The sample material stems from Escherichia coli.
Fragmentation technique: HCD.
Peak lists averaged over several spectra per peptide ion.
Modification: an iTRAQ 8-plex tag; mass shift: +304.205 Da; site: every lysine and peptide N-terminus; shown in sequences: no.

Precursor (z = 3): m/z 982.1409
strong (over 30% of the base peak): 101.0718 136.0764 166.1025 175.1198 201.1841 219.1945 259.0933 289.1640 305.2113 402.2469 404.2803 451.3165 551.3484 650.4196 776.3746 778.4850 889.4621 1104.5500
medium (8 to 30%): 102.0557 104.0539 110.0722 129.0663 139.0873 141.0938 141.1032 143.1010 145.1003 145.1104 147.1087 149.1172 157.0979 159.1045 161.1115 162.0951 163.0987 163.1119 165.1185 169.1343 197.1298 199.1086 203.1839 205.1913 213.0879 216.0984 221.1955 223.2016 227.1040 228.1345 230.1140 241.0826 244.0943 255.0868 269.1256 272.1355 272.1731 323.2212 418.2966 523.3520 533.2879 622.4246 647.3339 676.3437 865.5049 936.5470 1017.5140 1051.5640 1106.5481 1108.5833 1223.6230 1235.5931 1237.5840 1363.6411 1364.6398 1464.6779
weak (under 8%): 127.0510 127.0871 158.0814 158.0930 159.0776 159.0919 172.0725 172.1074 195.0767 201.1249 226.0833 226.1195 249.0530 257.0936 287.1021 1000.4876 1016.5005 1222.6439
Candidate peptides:
1. VFVQSAN(deam)GNEETQMSQIENMINR, probability 98%
Monoisotopic mass: 2943.4009 Da; Share of listed intensity explained: 56%; Bond coverage: 21 of 22; Protein match: D-xylose-binding periplasmic protein (xylF, P37387)
Explained peaks: 175.1198 = y(1); 289.1640 = y(2); 402.2469 = y(3); 533.2879 = y(4); 647.3339 = y(5); 776.3746 = y(6); 889.4621 = y(7); 1017.5140 = y(8); 1104.5500 = y(9); 1235.5931 = y(10); 1363.6411 = y(11); 1464.6779 = y(12); 404.2803 = b(1); 551.3484 = b(2); 650.4196 = b(3); 778.4850 = b(4); 865.5049 = b(5); 936.5470 = b(6); 1051.5640 = b(7); 1108.5833 = b(8); 1222.6439 = b(9); 158.0930 = y(1)-NH3; 272.1355 = y(2)-NH3; 1000.4876 = y(8)-NH3; 523.3520 = a(2); 622.4246 = a(3); 159.0776 = int. SA; 172.0725 = int. GN; 216.0984 = int. QS; 226.0833 = int. NE-H2O; 228.1345 = int. VQ; 230.1140 = int. TQ; 241.0826 = int. EE-H2O; 244.0943 = int. NE; 259.0933 = int. EE; 287.1021 = int. N(deam)GN; 101.0718 = Imm-Q; 102.0557 = Imm-E; 104.0539 = Imm-M; 305.2113 = intact tag; 1364.6398 = y(11) M+1